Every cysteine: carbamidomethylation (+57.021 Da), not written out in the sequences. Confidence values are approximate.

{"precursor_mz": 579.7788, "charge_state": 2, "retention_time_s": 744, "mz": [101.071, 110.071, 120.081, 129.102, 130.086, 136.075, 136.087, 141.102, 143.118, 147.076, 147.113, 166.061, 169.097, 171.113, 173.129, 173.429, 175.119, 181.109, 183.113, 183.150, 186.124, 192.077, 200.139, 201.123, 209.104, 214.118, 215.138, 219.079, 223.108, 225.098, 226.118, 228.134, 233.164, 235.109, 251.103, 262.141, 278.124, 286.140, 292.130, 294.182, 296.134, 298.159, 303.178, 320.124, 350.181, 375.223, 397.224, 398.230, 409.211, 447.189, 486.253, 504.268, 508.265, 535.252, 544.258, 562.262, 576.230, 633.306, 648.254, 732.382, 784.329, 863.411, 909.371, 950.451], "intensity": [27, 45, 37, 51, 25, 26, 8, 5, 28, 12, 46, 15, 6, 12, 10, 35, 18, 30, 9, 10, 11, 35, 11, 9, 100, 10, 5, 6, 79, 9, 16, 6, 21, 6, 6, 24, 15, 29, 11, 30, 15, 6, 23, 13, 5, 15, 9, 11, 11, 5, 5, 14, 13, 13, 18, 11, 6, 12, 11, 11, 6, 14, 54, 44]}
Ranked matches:
  AHSMVEELDK | high, 99%
PTMs: none; Molecular formula: C48H79N13O18S; Precursor error: +3.8 ppm; Explained intensity: 41%; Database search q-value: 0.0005; Order not fixed by the main ion series: none
Ions assigned: immonium H = 110.071, y1-H2O = 129.102, y1-NH3 = 130.086, y1 = 147.113, a2 = 181.109, b2 = 209.104, y2 = 262.141, b3-H2O = 278.124, b3 = 296.134, y3 = 375.223, internal SMVE = 447.189, y4-H2O = 486.253, y4 = 504.268, y9-H2O 2+ = 535.252, y9 2+ = 544.258, y5 = 633.306, y6 = 732.382, b7 = 784.329, y7 = 863.411, y8 = 950.451

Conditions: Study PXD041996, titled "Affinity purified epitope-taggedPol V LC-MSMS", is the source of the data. Source species: Arabidopsis thaliana. Experimental condition: strain: T87 cell line; material: cultured cells; genotype: stably expressing 3xFLAG-10xHis-NRPE1 and GFP; extract: anti-FLAG affinity purified Pol V complex; medium: JPL3 medium. Cleaved with trypsin. The fragmentation method was HCD, and the measurements were made on Q Exactive.